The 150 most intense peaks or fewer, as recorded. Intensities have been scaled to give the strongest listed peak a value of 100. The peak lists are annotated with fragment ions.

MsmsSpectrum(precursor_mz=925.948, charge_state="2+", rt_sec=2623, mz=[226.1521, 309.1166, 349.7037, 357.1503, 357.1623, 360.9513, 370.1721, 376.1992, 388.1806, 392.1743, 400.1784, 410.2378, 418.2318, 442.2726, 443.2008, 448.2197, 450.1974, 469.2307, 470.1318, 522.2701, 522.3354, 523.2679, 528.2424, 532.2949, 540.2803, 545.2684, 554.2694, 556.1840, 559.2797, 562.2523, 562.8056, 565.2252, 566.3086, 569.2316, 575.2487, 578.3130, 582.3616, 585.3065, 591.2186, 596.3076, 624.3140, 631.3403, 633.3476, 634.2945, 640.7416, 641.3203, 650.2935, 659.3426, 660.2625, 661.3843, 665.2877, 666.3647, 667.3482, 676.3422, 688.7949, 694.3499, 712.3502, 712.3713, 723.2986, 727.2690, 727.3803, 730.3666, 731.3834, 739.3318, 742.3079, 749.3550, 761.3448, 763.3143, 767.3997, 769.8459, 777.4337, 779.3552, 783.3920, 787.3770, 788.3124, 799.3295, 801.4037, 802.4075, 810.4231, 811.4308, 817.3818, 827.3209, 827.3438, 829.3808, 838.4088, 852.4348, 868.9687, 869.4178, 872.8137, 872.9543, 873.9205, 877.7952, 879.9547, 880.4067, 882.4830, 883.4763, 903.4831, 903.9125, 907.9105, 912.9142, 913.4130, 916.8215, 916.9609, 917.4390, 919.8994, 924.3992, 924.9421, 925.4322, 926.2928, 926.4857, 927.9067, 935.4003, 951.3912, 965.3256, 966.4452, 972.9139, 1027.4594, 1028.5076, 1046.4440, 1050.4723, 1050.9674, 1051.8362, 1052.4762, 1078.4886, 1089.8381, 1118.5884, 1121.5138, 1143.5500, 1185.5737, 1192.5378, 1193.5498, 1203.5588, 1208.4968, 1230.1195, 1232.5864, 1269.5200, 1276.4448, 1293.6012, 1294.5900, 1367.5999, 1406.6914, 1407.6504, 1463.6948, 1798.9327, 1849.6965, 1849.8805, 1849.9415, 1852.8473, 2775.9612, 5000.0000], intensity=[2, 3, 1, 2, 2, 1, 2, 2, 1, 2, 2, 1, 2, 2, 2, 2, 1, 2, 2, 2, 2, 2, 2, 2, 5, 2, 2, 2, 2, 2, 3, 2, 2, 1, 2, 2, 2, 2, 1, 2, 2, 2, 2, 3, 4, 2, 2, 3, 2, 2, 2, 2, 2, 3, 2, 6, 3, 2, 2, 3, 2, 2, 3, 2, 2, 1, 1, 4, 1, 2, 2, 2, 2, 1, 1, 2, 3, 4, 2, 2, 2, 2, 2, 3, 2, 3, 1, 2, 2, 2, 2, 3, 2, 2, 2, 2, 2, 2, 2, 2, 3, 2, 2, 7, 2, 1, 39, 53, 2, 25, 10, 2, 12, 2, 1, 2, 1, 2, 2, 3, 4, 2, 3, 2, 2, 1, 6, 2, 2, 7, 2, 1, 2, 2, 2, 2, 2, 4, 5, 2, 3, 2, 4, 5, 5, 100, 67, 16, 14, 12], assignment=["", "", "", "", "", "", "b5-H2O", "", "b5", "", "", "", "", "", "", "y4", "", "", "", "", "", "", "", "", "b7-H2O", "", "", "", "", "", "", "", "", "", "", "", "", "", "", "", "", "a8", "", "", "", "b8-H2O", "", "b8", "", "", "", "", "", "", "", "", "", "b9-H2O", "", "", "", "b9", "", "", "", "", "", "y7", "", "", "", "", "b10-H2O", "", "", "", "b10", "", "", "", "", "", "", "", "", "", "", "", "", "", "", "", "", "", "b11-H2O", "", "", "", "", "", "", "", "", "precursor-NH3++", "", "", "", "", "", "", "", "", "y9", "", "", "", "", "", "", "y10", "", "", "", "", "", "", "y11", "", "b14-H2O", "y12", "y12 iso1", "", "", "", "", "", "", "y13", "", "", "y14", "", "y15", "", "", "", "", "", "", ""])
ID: GSSGVGLTAAVTSDAETGDR - fairly confident, 90%
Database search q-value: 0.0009

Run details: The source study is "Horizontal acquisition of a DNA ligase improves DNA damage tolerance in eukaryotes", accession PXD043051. Origin (species): Adineta vaga. Sample details: material: whole animal soluble protein extract. The protease here was trypsin. The spectra were recorded on timsTOF Pro.